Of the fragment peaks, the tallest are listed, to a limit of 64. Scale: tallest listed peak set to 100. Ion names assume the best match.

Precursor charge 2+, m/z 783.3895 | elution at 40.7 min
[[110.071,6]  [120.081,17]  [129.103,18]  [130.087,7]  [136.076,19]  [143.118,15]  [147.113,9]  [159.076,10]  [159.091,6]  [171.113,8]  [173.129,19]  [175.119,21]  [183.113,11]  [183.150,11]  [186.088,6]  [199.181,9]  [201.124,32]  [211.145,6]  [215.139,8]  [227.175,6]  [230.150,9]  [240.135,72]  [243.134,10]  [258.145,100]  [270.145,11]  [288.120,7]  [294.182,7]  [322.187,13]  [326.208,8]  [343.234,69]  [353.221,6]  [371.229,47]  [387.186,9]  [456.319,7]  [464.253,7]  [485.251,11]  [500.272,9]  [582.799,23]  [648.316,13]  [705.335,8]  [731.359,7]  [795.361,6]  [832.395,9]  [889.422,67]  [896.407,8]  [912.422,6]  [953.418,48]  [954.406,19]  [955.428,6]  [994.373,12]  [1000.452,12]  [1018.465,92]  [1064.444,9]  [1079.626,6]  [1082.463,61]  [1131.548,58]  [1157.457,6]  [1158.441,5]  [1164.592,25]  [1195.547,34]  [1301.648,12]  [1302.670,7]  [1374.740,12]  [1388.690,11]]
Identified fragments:
ion	m/z
b3	258.145
y8-CH4SO	1018.465
b3-H2O	240.135
a4	343.234
y7-CH4SO	889.422
y8	1082.463
y9-CH4SO	1131.548
y7	953.418
b4	371.229
y9	1195.547
b2	201.124
y1	175.119
Y immonium	136.076
a2	173.129
F immonium	120.081
internal GL-CO	143.118
y2	322.187
y4	648.316
y11-CH4SO	1301.648
y3	485.251
b2-H2O	183.113
y12-CH4SO	1388.690
internal IE	243.134
internal GT	159.076
a3	230.150
internal LI-CO	199.181
y6-CH4SO	832.395
y8-H2O	1064.444
internal GL	171.113
y6	896.407
internal IE-CO	215.139
internal EGT	288.120
internal LI	227.175
b4-H2O	353.221
Top hit: ISGLIEGTM(+15.99)YYFR 99%
Precursor mass error: +3.1 ppm
Explained intensity: 77%
Cleavages seen: 10 of 12
Precursor neutral mass: 1564.764 Da
Order not shown by the fragments: I1-S2, T8-M9

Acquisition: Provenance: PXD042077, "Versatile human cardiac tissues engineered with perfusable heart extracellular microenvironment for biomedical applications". The sample was obtained from Sus scrofa domesticus. Sample details: material: decellularized heart extracellular matrix hydrogel. Protease for the digest: trypsin. Instrument: Q Exactive HF; fragmentation: HCD.